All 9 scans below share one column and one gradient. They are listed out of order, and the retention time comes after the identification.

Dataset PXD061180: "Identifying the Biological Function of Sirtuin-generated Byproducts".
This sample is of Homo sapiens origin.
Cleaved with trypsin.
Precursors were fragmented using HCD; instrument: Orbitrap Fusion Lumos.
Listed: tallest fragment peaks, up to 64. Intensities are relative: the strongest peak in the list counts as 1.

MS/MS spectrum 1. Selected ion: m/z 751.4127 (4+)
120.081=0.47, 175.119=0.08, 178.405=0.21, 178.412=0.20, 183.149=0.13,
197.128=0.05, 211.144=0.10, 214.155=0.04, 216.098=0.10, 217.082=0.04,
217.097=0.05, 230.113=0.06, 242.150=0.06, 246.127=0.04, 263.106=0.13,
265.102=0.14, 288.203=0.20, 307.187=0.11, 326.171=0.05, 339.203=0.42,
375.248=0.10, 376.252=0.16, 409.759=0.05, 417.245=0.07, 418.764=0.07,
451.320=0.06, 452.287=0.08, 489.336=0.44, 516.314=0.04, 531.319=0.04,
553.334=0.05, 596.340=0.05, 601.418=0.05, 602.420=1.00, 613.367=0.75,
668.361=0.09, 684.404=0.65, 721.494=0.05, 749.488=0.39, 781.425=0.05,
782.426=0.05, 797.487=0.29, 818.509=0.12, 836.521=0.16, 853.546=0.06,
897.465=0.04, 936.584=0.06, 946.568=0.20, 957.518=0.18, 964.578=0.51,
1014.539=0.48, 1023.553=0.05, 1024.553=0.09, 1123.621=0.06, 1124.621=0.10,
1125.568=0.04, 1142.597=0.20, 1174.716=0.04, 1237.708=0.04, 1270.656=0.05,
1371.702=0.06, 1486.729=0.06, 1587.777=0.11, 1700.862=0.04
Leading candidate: (tmtpro)-AILFSQPLQITDTQQGC(cam)IAPVELR
Confidence: confident
Ions assigned: b3 at 602.420; y5 at 613.367; y6 at 684.404; b6 at 964.578; y9 at 1014.539; F immonium at 120.081; b2 at 489.336; int(QPL) at 339.203; b4 at 749.488; y7 at 797.487; b6-18 at 946.568; y2 at 288.203; y10 at 1142.597; y8 at 957.518; b5 at 836.521; b1 at 376.252; int(PL-28) at 183.149; b5-18 at 818.509; y14 at 1587.777; y5^2+ at 307.187; int(SQ) at 216.098; int(PL) at 211.144; int(PLQITD) at 668.361; int(PLQI) at 452.287; y1 at 175.119; y3 at 417.245; a6 at 936.584; int(LQ) at 242.150; y12 at 1371.702; y13 at 1486.729; int(TQ) at 230.113; int(PLQIT) at 553.334; int(PVE) at 326.171; a4 at 721.494; int(PV) at 197.128; y5-17 at 596.340; y11 at 1270.656; y4 at 516.314; y15 at 1700.862; y10-17 at 1125.568; int(TD) at 217.082; int(LQ-28) at 214.155; b8 at 1174.716
RT (min): 84.3

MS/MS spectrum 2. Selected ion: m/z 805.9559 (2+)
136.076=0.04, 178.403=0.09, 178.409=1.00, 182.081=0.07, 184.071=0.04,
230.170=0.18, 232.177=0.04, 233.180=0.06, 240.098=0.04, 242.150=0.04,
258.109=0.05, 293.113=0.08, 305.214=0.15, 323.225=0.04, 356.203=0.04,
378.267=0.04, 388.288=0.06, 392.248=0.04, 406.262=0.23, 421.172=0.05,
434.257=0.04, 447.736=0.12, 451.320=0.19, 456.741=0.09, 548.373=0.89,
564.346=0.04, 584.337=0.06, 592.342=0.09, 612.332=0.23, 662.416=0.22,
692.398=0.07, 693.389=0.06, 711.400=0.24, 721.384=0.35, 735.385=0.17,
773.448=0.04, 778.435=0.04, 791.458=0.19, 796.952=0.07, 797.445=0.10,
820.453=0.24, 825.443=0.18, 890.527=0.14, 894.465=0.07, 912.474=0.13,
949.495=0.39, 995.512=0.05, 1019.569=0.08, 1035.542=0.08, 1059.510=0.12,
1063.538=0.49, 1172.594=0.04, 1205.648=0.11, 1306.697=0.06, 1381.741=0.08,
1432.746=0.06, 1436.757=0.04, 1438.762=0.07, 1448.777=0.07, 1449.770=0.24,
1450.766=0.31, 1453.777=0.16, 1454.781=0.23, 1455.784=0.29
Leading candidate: (tmtpro)-TWEVENPK(tmtpro)
Confidence: confident
Ions assigned: y2 at 548.373; b6 at 1063.538; b5 at 949.495; b3 at 721.384; b4 at 820.453; b1 at 406.262; y3 at 662.416; y4 at 791.458; y1 at 451.320; intact tag at 305.214; y5 at 890.527; y7 at 1205.648; precursor-17^2+ at 797.445; b2 at 592.342; a6 at 1035.542; y6 at 1019.569; precursor-18^2+ at 796.952; a3 at 693.389; a1 at 378.267; a2 at 564.346; y4-18 at 773.448
RT (min): 28.4

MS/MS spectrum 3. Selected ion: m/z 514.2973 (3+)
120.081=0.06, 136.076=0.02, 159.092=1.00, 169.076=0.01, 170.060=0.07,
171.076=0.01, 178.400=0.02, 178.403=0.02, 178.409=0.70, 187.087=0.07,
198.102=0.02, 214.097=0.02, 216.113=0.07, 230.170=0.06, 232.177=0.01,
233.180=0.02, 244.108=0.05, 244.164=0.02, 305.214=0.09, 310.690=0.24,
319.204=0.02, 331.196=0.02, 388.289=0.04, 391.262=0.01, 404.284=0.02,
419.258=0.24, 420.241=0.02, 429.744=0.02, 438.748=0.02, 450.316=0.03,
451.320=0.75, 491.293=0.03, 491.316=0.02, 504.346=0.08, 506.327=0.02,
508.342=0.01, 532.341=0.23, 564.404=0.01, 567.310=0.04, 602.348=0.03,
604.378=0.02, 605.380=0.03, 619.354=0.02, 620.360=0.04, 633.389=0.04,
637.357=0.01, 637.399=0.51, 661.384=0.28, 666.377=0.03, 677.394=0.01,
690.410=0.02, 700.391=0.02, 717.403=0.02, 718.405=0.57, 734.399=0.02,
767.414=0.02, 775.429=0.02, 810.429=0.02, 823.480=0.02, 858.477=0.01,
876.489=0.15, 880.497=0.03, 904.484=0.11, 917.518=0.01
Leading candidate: (tmtpro)-NLEGWWK(tmtpro)
Confidence: confident
Ions assigned: W immonium at 159.092; y1 at 451.320; b4 at 718.405; y2 at 637.399; b3 at 661.384; b1 at 419.258; y2-17^2+ at 310.690; b2 at 532.341; a5 at 876.489; b5 at 904.484; intact tag at 305.214; a2 at 504.346; int(GW-28) at 216.113; int(GW) at 244.108; a3 at 633.389; y4 at 880.497; a4 at 690.410; y2^2+ at 319.204; b4-18 at 700.391; y3 at 823.480; a1 at 391.262
RT (min): 58.7

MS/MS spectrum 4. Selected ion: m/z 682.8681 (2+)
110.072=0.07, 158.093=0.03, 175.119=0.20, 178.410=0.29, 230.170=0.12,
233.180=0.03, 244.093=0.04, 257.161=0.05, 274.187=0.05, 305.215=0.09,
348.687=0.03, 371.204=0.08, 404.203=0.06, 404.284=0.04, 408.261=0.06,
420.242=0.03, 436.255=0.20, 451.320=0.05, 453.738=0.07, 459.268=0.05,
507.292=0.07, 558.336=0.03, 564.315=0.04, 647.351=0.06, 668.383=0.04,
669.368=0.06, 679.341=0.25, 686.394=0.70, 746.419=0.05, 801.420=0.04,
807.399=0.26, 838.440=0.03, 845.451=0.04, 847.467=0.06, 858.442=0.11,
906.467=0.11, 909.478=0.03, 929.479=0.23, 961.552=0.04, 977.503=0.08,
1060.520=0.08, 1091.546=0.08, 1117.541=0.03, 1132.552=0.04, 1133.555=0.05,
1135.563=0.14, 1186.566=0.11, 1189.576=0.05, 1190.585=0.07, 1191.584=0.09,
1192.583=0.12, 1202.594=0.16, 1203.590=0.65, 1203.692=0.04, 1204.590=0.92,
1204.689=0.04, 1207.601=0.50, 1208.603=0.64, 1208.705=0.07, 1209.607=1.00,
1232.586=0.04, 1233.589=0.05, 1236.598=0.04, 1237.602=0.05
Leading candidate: (tmtpro)-MAGDQVANVR
Confidence: confident
Ions assigned: y6 at 686.394; b5 at 807.399; b4 at 679.341; y9 at 929.479; y1 at 175.119; b1 at 436.255; y8 at 858.442; b6 at 906.467; intact tag at 305.215; y3-17 at 371.204; b7 at 977.503; b8 at 1091.546; b2 at 507.292; a1 at 408.261; y6-17 at 669.368; y2-17 at 257.161; y2 at 274.187; y4 at 459.268; y7 at 801.420; b3 at 564.315; int(AGD) at 244.093; y5 at 558.336; y1-17 at 158.093
RT (min): 12.1

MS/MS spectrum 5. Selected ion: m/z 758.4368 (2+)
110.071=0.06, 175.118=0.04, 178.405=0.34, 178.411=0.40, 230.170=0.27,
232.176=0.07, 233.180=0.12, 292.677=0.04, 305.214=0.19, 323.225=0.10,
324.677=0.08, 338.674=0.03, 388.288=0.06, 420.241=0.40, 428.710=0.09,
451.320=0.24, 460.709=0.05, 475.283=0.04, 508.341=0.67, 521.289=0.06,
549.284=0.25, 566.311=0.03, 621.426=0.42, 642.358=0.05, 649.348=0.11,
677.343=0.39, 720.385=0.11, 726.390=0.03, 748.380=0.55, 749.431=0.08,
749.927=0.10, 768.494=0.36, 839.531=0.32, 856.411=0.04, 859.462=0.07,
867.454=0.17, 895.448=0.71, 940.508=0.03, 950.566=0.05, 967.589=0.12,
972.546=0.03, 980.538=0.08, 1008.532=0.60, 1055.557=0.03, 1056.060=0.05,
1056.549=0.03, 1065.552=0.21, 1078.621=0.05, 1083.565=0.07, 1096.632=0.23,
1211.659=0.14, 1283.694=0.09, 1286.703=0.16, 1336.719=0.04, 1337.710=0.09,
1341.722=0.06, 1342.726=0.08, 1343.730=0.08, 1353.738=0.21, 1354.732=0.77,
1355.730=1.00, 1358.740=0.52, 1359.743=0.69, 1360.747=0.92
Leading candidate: (tmtpro)-DEQAFLGK(tmtpro)
Confidence: confident
Ions assigned: b5 at 895.448; y2 at 508.341; b6 at 1008.532; b4 at 748.380; y3 at 621.426; b1 at 420.241; b3 at 677.343; y4 at 768.494; y5 at 839.531; b2 at 549.284; y1 at 451.320; y7 at 1096.632; b7 at 1065.552; intact tag at 305.214; a5 at 867.454; y6 at 967.589; a4 at 720.385; a3 at 649.348; precursor-17^2+ at 749.927; a6 at 980.538; precursor-18^2+ at 749.431; a2 at 521.289; y6-17 at 950.566; y7-18 at 1078.621
RT (min): 33.0

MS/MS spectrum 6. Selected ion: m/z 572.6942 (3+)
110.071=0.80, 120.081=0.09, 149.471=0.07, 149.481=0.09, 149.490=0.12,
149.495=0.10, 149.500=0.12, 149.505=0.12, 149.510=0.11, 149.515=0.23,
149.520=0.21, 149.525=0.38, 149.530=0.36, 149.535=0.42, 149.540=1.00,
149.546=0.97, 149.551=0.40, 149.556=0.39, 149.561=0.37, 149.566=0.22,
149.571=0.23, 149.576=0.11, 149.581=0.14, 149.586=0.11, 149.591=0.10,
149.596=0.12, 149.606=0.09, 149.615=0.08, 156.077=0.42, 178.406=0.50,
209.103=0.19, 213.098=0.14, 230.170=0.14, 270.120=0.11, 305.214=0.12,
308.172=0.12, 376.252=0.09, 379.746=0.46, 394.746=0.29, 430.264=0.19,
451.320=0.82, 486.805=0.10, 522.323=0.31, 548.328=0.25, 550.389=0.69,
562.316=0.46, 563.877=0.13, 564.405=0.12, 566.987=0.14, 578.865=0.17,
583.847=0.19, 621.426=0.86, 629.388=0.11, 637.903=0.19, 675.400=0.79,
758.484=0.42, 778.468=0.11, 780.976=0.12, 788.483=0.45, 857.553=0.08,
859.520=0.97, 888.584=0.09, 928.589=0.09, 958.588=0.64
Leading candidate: (tmtpro)-AADLLAVHAVK(tmtpro)
Confidence: confident
Ions assigned: b6 at 859.520; y3 at 621.426; y1 at 451.320; H immonium at 110.071; b4 at 675.400; y2 at 550.389; b7 at 958.588; y4^2+ at 379.746; b3 at 562.316; b5 at 788.483; y4 at 758.484; b8^2+ at 548.328; b9^2+ at 583.847; int(HA) at 209.103; int(AVH) at 308.172; intact tag at 305.214; y6 at 928.589; b1 at 376.252; y5 at 857.553
RT (min): 47.3

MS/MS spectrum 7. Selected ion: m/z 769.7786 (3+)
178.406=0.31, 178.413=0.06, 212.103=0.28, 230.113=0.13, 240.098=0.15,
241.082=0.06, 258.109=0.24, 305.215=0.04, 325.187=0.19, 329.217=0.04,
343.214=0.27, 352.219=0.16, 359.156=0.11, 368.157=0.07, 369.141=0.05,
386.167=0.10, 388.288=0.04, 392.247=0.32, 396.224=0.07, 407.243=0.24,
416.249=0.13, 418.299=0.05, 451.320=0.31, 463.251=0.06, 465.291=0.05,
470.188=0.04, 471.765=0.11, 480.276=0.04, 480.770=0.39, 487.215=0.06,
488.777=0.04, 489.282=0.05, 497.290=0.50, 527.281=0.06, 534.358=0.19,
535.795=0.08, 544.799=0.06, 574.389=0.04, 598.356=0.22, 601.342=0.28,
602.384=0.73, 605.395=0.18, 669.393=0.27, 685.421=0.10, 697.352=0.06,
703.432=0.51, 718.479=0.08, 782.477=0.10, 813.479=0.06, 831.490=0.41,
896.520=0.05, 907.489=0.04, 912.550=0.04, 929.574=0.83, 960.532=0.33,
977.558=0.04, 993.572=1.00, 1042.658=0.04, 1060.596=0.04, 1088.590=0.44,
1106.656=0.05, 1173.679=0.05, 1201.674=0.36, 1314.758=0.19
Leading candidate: (tmtpro)-SPLTQEQLIPNLAM(ox)K(tmtpro)
Confidence: confident
Ions assigned: y6 at 993.572; y6-64 at 929.574; b3 at 602.384; b4 at 703.432; y6^2+ at 497.290; b7 at 1088.590; b5 at 831.490; b8 at 1201.674; b6 at 960.532; b1 at 392.247; y1 at 451.320; int(PN) at 212.103; y3 at 669.393; int(QE) at 258.109; y2 at 598.356; b9 at 1314.758; int(IPN) at 325.187; y2-64 at 534.358; y3-64 at 605.395; int(QE-18) at 240.098; int(TQ) at 230.113; int(TQE) at 359.156; y4 at 782.477; int(QEQ) at 386.167; b4-18 at 685.421; y4-64 at 718.479; int(QEQ-18) at 368.157; int(PNLA) at 396.224; int(TQEQ) at 487.215; b5-18 at 813.479; int(PLTQEQ) at 697.352; a8 at 1173.679; y5 at 896.520; y7 at 1106.656; y6-64^2+ at 465.291; intact tag at 305.215; a7 at 1060.596; a3 at 574.389; y7-64 at 1042.658; y6-17^2+ at 488.777
RT (min): 77.2

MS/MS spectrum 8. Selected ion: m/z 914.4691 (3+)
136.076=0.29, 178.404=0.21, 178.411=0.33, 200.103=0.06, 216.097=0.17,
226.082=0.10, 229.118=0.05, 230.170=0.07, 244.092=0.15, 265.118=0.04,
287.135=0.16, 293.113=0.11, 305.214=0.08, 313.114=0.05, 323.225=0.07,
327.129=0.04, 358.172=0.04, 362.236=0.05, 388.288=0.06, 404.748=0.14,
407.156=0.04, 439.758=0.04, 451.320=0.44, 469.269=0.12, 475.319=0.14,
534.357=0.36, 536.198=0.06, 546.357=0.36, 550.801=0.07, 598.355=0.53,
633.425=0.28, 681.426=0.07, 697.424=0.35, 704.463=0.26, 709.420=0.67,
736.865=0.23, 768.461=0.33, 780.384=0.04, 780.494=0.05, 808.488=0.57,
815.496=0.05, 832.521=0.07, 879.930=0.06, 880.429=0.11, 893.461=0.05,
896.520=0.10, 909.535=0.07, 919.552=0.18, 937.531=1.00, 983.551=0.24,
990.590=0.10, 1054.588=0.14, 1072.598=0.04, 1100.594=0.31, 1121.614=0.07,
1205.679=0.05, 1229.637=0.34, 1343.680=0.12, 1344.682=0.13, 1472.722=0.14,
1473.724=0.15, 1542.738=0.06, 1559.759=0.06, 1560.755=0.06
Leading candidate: (tmtpro)-GLAYVEYENESQASQAVM(ox)K(tmtpro)
Confidence: confident
Ions assigned: b6 at 937.531; b4 at 709.420; b5 at 808.488; y2 at 598.355; y1 at 451.320; y2-64 at 534.357; b3 at 546.357; y3 at 697.424; b8 at 1229.637; y4 at 768.461; b7 at 1100.594; Y immonium at 136.076; y3-64 at 633.425; y4-64 at 704.463; y6 at 983.551; y6-64 at 919.552; int(SQ) at 216.097; int(SQA) at 287.135; int(EN) at 244.092; b10 M+1 at 1473.724; b10 at 1472.722; b2 at 475.319; y7 at 1054.588; b9 M+1 at 1344.682; b9 at 1343.680; int(EY) at 293.113; y5 at 896.520; y7-64 at 990.590; int(EN-18) at 226.082; intact tag at 305.214; a4 at 681.426; a6 at 909.535; y5-64 at 832.521; b11 M+1 at 1560.755; b11-17 at 1542.738; int(QA) at 200.103; b11 at 1559.759; int(EYEN) at 536.198; a5 at 780.494; b1 at 362.236; y9-64 at 1205.679; int(VE) at 229.118; int(YEN) at 407.156; int(ASQA) at 358.172; int(EY-28) at 265.118; a7 at 1072.598
RT (min): 43.0

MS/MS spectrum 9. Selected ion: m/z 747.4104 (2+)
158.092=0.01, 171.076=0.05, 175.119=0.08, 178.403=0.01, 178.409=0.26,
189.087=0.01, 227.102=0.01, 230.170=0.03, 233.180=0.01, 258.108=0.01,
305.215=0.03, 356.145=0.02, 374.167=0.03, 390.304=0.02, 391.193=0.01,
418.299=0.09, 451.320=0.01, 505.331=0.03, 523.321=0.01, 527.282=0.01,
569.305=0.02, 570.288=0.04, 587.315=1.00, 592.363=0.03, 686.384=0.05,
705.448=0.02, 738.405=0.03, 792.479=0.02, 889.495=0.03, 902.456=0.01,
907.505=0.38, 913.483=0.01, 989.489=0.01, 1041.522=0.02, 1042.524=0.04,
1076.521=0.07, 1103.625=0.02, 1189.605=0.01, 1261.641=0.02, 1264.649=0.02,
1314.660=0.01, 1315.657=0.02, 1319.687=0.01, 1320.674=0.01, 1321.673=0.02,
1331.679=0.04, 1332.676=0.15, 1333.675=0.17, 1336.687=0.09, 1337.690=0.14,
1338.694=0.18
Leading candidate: (tmtpro)-LSSLSDPVSER
Confidence: confident
Ions assigned: y5 at 587.315; b6 at 907.505; b1 at 418.299; y1 at 175.119; y10 at 1076.521; y5-17 at 570.288; precursor-18^2+ at 738.405; y3-17 at 374.167; b6-18 at 889.495; intact tag at 305.215; b3 at 592.363; b2 at 505.331; a1 at 390.304; b4 at 705.448; y5-18 at 569.305; b5 at 792.479; b8 at 1103.625; y9 at 989.489; y8 at 902.456; y3 at 391.193; y1-17 at 158.092
RT (min): 33.0